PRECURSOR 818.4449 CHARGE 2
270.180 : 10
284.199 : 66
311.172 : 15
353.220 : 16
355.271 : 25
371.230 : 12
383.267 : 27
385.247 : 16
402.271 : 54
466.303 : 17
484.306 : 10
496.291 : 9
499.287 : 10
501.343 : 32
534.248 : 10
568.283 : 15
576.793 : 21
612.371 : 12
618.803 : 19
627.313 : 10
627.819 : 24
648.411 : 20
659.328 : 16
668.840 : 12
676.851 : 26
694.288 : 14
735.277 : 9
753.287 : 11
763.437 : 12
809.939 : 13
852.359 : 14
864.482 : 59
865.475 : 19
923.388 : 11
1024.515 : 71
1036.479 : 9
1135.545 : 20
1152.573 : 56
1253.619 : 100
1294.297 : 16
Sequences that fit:
- LGIVTQC[Carbamidomethyl]TDFVAIAK (0.99)
PTMs: carbamidomethylation on C7
Molecular formula: C73H122N18O22S
Monoisotopic mass: 1634.8702 Da
Error: +3.1 ppm
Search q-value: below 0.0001
Explained peaks: y4 402.271, y5 +V 501.343, y6 +F 648.411, y7 +D 763.437, y8 +T 864.482, y9 +C[Carbamidomethyl] 1024.515, y10 +Q 1152.573, y10++ 576.793, y11 +T 1253.619, y11++ 627.313, y12++ +V 676.851, b3 +LGI 284.199, b4 +V 383.267, b6 +TQ 612.371, b10 1135.545, y4-NH3 385.247, y10-NH3++ 568.283, y11-NH3++ 618.803, b5-H2O 466.303, a4 355.271, precursor-NH3++ 809.939, internal GIV 270.180, internal GIVT 371.230

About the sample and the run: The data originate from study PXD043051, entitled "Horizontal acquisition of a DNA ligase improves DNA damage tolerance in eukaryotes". The sample material stems from Adineta vaga. The protein sample was treated with trypsin for digestion. Measurements were performed with timsTOF Pro as the instrument.